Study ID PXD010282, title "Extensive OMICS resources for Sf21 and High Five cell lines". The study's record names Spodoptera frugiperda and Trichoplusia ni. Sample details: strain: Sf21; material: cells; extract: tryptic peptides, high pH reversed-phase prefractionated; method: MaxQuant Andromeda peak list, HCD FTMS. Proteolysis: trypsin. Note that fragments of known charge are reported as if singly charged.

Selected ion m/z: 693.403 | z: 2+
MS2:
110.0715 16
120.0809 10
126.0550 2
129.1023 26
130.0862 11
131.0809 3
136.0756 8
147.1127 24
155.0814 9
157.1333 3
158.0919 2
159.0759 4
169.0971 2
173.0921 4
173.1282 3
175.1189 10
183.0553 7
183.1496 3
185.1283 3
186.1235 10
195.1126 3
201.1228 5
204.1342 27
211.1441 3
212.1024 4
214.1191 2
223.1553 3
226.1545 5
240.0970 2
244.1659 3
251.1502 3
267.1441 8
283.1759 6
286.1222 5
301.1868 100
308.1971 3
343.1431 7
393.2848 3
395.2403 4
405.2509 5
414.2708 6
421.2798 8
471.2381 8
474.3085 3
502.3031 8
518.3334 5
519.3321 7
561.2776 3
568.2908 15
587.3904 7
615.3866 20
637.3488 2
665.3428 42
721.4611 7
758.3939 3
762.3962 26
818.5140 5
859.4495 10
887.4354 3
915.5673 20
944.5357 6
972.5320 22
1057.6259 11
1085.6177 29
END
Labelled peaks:
301.1868	y3
665.3428	b7
1085.6177	b11
204.1342	y2
129.1023	y1-H2O
762.3962	b8
147.1127	y1
972.5320	b10
915.5673	y9
615.3866	internal PPPPII
568.2908	b6
130.0862	y1-NH3
1057.6259	a11
186.1235	b2
859.4495	b9
155.0814	internal GP
421.2798	internal PPII
502.3031	internal PPPPI
471.2381	b5
343.1431	internal GPGM
721.4611	y7
283.1759	b3
414.2708	y4
944.5357	a10
818.5140	y8
405.2509	internal PPPI
518.3334	internal PPPII
286.1222	internal PGM
212.1024	internal GPG
195.1126	internal PP
308.1971	internal PPI
211.1441	internal PI
183.1496	internal PI-CO
637.3488	a7
169.0971	b2-NH3
Candidate sequences:
#1 KGPGMPPPPIIPGK (almost certain)
Modifications: none
Matched intensity: 78%
Bond coverage: 11 of 13
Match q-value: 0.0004
Order not shown by the fragments: K1-G2, G4-M5